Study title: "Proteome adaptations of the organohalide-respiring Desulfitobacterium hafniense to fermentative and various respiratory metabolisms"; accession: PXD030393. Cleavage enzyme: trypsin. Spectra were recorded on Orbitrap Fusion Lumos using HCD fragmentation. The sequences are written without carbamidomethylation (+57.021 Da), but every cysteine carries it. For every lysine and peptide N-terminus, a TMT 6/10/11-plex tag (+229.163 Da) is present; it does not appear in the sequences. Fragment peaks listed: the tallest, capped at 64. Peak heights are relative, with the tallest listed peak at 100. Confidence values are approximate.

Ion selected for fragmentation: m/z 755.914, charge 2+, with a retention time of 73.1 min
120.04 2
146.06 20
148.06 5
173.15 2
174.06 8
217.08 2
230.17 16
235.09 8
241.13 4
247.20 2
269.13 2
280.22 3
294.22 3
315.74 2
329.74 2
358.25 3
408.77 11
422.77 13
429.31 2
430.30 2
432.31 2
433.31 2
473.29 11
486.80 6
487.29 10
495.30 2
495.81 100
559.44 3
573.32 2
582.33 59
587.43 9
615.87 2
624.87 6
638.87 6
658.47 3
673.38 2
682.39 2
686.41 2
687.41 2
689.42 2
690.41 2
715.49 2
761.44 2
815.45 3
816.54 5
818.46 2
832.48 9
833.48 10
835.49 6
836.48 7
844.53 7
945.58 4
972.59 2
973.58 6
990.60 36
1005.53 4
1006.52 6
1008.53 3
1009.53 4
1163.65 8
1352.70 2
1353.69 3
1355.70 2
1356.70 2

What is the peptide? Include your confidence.
  KAGEEW[Trp->Kynurenin]LSE (0.90)

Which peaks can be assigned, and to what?
y1 148.06 | y2-H2O 217.08 | cleaved tag 230.17 | y2 235.09 | b4^2+ 422.77 | b5^2+ 487.29 | a1 559.44 | b6-H2O^2+ 573.32 | b6^2+ 582.33 | b1 587.43 | b7^2+ 638.87 | b2 658.47 | b8-H2O^2+ 673.38 | b8^2+ 682.39 | b3 715.49 | a4 816.54 | b4 844.53 | a5 945.58 | b5 973.58 | b6 1163.65